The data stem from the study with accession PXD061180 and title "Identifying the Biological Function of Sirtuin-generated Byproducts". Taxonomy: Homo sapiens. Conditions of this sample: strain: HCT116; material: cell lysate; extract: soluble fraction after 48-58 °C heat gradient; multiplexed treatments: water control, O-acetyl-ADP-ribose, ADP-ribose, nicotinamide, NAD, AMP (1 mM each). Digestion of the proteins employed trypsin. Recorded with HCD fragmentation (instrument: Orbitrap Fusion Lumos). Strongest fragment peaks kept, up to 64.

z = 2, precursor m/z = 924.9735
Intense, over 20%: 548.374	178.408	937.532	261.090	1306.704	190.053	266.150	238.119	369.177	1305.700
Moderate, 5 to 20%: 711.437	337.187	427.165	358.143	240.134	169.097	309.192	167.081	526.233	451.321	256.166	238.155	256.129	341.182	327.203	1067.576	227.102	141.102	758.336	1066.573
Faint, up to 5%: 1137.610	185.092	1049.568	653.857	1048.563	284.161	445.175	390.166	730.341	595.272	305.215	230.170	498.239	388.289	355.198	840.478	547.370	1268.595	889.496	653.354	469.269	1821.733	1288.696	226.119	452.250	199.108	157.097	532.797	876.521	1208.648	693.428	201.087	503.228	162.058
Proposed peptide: [Acetyl]-M[Oxidation]APSVPAAEPEYPK[TMTpro]
Certainty: 0.99
PTMs: acetylation on the N-terminus, oxidation on M1 and a TMTpro tag on K14
Chemical formula: C77[13C]7H130N16[15N]2O26S
Error: +1.3 ppm
Cleavages seen: 13 of 13
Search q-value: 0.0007
Protein: Adenylate kinase 2, mitochondrial (AK2, P54819)
Residues: 1-14
Taxon: Homo sapiens
Neutral mass: 1847.932 Da
Explained peaks:
y2	548.374
y5	937.532
b2	261.090
b1	190.053
int(PSV-18)	266.150
int(APS-18)	238.119
int(PAAE)	369.177
y9	1305.700
y3	711.437
b4-18	427.165
b3	358.143
int(PAA)	240.134
int(AP)	169.097
int(PS-18)	167.081
b5-18	526.233
y1	451.321
int(APS)	256.129
y6 iso1	1067.576
int(EP)	227.102
int(AP-28)	141.102
y6	1066.573
y7	1137.610
int(PS)	185.092
y6-18 iso1	1049.568
y6-18	1048.563
int(PSV)	284.161
b4	445.175
int(PEY)	390.166
int(PAAEPE)	595.272
whole tag	305.215
int(APSV)	355.198
y4	840.478
y9^2+	653.354
int(PSVPA)	452.250
int(EP-28)	199.108
int(PS-28)	157.097
y8	1208.648
y3-18	693.428
int(AE)	201.087
a1	162.058